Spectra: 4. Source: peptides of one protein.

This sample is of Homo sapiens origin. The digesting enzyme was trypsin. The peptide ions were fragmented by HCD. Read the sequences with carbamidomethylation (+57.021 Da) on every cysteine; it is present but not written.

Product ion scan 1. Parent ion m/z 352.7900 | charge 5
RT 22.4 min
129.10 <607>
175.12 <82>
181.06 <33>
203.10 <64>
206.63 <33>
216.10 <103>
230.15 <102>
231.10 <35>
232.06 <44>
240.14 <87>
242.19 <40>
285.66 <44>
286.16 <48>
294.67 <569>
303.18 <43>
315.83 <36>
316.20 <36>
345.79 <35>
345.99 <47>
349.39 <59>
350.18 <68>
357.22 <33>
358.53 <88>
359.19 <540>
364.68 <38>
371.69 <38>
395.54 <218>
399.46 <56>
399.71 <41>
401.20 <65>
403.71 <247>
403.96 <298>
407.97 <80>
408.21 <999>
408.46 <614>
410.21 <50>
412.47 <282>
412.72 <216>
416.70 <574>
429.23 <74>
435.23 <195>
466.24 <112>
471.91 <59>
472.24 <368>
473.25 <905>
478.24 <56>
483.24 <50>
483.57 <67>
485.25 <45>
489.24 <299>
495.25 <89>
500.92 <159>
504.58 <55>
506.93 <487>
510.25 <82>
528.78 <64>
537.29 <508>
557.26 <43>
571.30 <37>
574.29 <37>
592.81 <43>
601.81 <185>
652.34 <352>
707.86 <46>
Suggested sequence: LKSQTEKLDEERQR (probable, 90%)
Ion assignments: 175.12 = y1+, 303.18 = y2+, 230.15 = y3++, 294.67 = y4++, 359.19 = y5++, 416.70 = y6++, 473.25 = y7++, 315.83 = y7+++, 537.29 = y8++, 358.53 = y8+++, 601.81 = y9++, 652.34 = y10++, 435.23 = y10+++, 506.93 = y12+++, 242.19 = b2+, 286.16 = y2-NH3+, 571.30 = y4-NH3+, 285.66 = y4-H2O++, 350.18 = y5-H2O++, 528.78 = y8-NH3++, 592.81 = y9-H2O++, 707.86 = y11-NH3++, 349.39 = parent-NH3^5, 203.10 = internal TE-CO, 216.10 = internal SQ, 231.10 = internal TE, 357.22 = internal KLD

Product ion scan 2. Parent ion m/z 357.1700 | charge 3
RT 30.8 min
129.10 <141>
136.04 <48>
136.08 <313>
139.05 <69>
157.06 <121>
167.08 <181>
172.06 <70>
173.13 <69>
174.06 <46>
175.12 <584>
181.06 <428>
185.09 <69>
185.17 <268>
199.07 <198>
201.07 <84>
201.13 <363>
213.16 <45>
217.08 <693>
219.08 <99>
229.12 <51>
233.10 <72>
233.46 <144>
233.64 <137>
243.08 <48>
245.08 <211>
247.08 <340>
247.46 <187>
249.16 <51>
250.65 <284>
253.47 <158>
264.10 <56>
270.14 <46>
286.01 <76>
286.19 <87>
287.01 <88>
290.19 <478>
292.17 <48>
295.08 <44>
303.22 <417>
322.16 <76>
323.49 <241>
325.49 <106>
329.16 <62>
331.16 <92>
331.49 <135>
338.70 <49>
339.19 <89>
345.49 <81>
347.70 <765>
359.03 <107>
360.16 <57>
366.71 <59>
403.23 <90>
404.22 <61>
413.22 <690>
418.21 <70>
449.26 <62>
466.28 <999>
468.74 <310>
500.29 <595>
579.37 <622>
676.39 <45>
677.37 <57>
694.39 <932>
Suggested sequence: DEMDLYKR (probable, 90%)
Ion assignments: 175.12 = y1+, 303.22 = y2+, 466.28 = y3+, 233.64 = y3++, 579.37 = y4+, 290.19 = y4++, 694.39 = y5+, 347.70 = y5++, 413.22 = y6++, 245.08 = b2+, 286.19 = y2-NH3+, 449.26 = y3-NH3+, 676.39 = y5-H2O+, 677.37 = y5-NH3+, 338.70 = y5-H2O++, 339.19 = y5-NH3++, 404.22 = y6-H2O++, 468.74 = y7-H2O++, 217.08 = a2+, 201.13 = internal DL-CO, 219.08 = internal MD-CO, 229.12 = internal DL, 247.08 = internal MD, 292.17 = internal YK, 360.16 = internal MDL, 136.08 = immonium Y

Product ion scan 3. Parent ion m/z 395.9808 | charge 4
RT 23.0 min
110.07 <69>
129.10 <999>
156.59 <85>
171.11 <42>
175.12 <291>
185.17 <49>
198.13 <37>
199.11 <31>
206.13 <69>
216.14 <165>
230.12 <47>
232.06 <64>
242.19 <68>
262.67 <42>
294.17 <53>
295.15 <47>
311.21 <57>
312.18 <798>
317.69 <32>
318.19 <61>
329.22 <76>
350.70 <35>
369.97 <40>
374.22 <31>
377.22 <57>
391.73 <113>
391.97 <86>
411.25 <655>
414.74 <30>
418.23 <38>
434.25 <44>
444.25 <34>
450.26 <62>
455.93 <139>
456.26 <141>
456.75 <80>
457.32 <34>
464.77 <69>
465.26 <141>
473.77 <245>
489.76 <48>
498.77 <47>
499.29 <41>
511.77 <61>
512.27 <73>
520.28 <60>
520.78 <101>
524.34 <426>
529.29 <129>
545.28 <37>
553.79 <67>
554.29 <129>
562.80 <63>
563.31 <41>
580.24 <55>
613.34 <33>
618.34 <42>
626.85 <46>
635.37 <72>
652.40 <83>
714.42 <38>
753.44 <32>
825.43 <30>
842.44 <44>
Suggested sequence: SKLKQENTQLVHR (secure, 98%)
Ion assignments: 175.12 = y1+, 312.18 = y2+, 156.59 = y2++, 411.25 = y3+, 206.13 = y3++, 524.34 = y4+, 262.67 = y4++, 652.40 = y5+, 753.44 = y6+, 377.22 = y6++, 434.25 = y7++, 498.77 = y8++, 562.80 = y9++, 626.85 = y10++, 418.23 = y10+++, 455.93 = y11+++, 374.22 = y12++++, 216.14 = b2+, 329.22 = b3+, 457.32 = b4+, 714.42 = b6+, 414.74 = b7++, 465.26 = b8++, 529.29 = b9++, 635.37 = b11++, 294.17 = y2-H2O+, 295.15 = y2-NH3+, 318.19 = y5-NH3++, 489.76 = y8-H2O++, 553.79 = y9-H2O++, 554.29 = y9-NH3++, 618.34 = y10-NH3++, 198.13 = b2-H2O+, 199.11 = b2-NH3+, 311.21 = b3-H2O+, 456.26 = b8-H2O++, 456.75 = b8-NH3++, 520.28 = b9-H2O++, 520.78 = b9-NH3++, 391.73 = parent-NH3++++, 230.12 = internal TQ, 242.19 = internal KL, 110.07 = immonium H, 391.97 = parent-NH3++++ M+1

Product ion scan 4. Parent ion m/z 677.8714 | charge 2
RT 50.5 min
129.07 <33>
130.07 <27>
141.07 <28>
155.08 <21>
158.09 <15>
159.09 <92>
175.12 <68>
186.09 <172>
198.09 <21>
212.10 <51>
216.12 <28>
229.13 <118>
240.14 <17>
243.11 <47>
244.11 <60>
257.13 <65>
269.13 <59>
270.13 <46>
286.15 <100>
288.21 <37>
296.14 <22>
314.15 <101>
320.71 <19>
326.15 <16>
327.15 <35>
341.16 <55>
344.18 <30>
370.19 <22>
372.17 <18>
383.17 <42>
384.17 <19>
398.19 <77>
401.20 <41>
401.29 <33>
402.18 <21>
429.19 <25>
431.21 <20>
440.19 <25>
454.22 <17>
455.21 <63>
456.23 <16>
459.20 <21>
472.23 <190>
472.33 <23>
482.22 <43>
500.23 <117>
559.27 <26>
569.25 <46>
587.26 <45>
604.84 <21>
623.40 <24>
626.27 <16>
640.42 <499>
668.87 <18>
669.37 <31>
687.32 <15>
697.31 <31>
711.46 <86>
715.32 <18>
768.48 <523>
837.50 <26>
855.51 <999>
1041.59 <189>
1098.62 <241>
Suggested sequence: AGGAGWSGAPAALLR (secure, 99%)
Ion assignments: 175.12 = y1+, 288.21 = y2+, 401.29 = y3+, 472.33 = y4+, 640.42 = y6+, 711.46 = y7+, 768.48 = y8+, 855.51 = y9+, 1041.59 = y10+, 1098.62 = y11+, 129.07 = b2+, 186.09 = b3+, 257.13 = b4+, 314.15 = b5+, 500.23 = b6+, 587.26 = b7+, 715.32 = b9+, 623.40 = y6-NH3+, 837.50 = y9-H2O+, 604.84 = y13-H2O++, 296.14 = b5-H2O+, 482.22 = b6-H2O+, 569.25 = b7-H2O+, 626.27 = b8-H2O+, 697.31 = b9-H2O+, 158.09 = a3+, 229.13 = a4+, 286.15 = a5+, 472.23 = a6+, 559.27 = a7+, 687.32 = a9+, 668.87 = parent-H2O++, 216.12 = internal GW-CO, 240.14 = internal APA, 243.11 = internal GGAG, 244.11 = internal GW, 372.17 = internal GAGW, 402.18 = internal AGWS, 159.09 = immonium W

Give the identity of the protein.
Rab11 family-interacting protein 4 (RAB11FIP4, Q86YS3).

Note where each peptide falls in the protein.
AGGAGWSGAPAALLR (2-16), SKLKQENTQLVHR (366-378), LKSQTEKLDEERQR (443-456), DEMDLYKR (470-477).

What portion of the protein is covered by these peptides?
50 of 637 residues, which is 8%.